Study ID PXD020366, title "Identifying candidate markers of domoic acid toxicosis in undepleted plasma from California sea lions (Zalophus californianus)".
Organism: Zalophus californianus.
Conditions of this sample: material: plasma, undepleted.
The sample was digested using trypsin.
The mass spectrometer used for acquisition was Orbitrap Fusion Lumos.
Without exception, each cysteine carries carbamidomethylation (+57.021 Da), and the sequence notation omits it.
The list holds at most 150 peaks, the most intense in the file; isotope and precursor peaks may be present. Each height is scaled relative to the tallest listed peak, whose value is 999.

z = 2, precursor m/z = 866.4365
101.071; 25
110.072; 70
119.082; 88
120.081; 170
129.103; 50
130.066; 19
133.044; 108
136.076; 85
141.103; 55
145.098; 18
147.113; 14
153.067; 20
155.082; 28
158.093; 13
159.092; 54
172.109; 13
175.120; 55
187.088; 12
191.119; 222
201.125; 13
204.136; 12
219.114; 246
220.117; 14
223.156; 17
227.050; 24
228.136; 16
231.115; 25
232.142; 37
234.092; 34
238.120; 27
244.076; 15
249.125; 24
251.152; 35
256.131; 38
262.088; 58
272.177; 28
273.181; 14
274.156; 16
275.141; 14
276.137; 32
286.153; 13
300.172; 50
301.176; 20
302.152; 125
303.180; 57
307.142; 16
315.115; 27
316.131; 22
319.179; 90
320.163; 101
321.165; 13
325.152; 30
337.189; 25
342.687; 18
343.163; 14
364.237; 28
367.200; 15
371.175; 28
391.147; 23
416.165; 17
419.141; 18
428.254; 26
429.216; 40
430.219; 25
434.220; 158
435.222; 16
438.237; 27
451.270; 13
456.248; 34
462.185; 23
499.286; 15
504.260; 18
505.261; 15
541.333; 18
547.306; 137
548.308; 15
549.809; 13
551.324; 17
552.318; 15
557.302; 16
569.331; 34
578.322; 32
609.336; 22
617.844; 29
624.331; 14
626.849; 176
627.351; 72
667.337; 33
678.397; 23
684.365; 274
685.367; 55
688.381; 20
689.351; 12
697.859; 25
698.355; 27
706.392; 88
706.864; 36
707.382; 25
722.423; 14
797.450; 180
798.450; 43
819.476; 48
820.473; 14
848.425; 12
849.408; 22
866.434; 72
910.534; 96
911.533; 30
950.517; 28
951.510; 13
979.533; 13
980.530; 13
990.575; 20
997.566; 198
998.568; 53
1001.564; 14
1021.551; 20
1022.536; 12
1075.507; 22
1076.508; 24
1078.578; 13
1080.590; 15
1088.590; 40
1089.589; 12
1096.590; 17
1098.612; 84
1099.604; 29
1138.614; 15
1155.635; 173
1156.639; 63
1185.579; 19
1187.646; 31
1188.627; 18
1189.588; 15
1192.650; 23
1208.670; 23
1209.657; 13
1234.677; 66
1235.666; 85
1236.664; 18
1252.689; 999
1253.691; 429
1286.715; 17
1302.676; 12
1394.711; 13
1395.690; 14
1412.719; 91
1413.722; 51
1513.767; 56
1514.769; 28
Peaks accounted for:
175.120: y1 +R
232.142: y2 +G
303.180: y3 +A
434.220: y4 +M
547.306: y5 +I
684.365: y6 +H
797.450: y7 +L
910.534: y8 +L
997.566: y9 +S
499.286: y9^2
1098.612: y10 +T
549.809: y10^2
1155.635: y11 +G
578.322: y11^2
1252.689: y12 +P
626.849: y12^2
1412.719: y13 +C
706.864: y13^2
1513.767: y14 +T
219.114: b2 +AF
320.163: b3 +T
1185.579: b11
158.093: y1-17
286.153: y3-17
667.337: y6-17
1138.614: y11-17
1234.677: y12-18
1235.666: y12-17
617.844: y12-18^2
1394.711: y13-18
1395.690: y13-17
697.859: y13-18^2
698.355: y13-17^2
302.152: b3-18
462.185: b4-18
191.119: a2
155.082: internal-PG
201.125: internal-SL
223.156: internal-LH-28
231.115: internal-FT-18
234.092: internal-TC-28
238.120: internal-PGT-18
244.076: internal-TC-18
249.125: internal-FT
251.152: internal-LH
256.131: internal-PGT
262.088: internal-TC
315.115: internal-CPG
343.163: internal-PGTS
364.237: internal-LLH
416.165: internal-TCPG
451.270: internal-SLLH
456.248: internal-PGTSL
569.331: internal-PGTSLL
110.072: immonium H
120.081: immonium F
133.044: immonium C(cam)
220.117: b2 isotope
321.165: b3 isotope
435.222: y4 isotope
548.308: y5 isotope
627.351: y12^2 isotope
685.367: y6 isotope
798.450: y7 isotope
911.533: y8 isotope
998.568: y9 isotope
1156.639: y11 isotope
1236.664: y12-17 isotope
1253.691: y12 isotope
1413.722: y13 isotope
1514.769: y14 isotope
Likeliest peptide: AFTCPGTSLLHIMAGR
Assignment confidence: 0.99
Lower-ranked matches: nothing close
PTMs: only the fixed ones; Molecular formula: C75H122N22O21S2; Calculated monoisotopic mass: 1730.8596 Da; Matched intensity: 74%; Source protein: Hemopexin (HPX, A0A6J2C3G1); Position in protein: 364-379; Organism: Zalophus californianus; Cleavage: one end was not made by the enzyme; Residues whose order the peaks leave open: A1-F2